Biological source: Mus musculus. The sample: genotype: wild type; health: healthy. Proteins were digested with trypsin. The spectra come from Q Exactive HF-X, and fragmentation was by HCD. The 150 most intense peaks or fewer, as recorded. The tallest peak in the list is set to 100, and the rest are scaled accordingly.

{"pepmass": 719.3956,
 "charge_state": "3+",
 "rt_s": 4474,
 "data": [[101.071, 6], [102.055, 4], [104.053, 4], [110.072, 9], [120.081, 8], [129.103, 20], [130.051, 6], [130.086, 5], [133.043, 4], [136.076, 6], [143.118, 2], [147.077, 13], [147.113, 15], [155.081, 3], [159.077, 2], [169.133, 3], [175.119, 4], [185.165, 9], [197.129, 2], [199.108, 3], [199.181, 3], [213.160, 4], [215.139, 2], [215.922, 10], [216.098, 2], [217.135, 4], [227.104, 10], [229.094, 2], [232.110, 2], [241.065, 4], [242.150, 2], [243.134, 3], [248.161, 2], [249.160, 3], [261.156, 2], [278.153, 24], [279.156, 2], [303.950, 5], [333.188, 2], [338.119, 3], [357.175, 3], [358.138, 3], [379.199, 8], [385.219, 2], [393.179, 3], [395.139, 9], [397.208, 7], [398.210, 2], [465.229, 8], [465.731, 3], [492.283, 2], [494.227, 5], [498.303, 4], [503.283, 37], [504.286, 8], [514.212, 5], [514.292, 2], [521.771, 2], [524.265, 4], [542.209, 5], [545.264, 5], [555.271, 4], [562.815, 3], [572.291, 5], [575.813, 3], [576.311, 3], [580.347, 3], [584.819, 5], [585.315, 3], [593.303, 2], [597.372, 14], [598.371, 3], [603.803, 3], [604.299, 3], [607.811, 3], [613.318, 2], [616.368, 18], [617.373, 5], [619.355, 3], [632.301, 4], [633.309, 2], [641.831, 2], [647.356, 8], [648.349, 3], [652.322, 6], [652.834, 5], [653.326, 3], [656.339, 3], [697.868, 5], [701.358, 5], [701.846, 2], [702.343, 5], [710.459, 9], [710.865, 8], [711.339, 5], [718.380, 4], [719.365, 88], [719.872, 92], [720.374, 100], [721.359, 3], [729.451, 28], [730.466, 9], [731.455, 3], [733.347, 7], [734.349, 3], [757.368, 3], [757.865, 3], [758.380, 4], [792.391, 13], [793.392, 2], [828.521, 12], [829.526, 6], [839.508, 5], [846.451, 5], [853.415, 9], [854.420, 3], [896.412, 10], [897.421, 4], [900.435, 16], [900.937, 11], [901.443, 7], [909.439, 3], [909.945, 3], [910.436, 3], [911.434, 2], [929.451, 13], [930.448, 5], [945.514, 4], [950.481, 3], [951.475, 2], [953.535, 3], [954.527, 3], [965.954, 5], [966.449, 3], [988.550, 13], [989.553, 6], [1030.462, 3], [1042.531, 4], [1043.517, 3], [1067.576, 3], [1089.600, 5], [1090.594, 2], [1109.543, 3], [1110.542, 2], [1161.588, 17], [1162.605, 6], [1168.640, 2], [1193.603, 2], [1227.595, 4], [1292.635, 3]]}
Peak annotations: 503.283: y5+, 729.451: y7+, 129.103: y1-H2O+, 616.368: y6+, 147.113: y1+, 597.372: b5+, 988.550: y9+, 828.521: y8+, 710.459: b6+, 504.286: y5+ 13C, 120.081: b2-H2O++, 101.071: imm Q, 829.526: y8+ 13C, 989.553: y9+ 13C, 130.086: y1-NH3+, 617.373: y6+ 13C, 839.508: b7+, 584.819: b10++, 1089.600: y10+, 133.043: imm C(cam), 102.055: imm E, 498.303: b4+, 598.371: b5+ 13C, 953.535: b8+, 580.347: b5-NH3+, 1067.576: b9+, 576.311: b10-NH3++, 575.813: b10-H2O++, 358.138: internal ENN, 357.175: internal IEN, 1168.640: b10+, 385.219: b3+, 248.161: y2+
First choice: KQQLVIENNTC[Carbamidomethyl]VILPSATK - 0.99
Formula: C93H162N26O30S
Monoisotopic mass: 2155.1671 Da
Explained intensity: 24%
Bond coverage: 14 of 18
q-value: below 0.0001
Order taken from the database: K1-Q3, P15-A17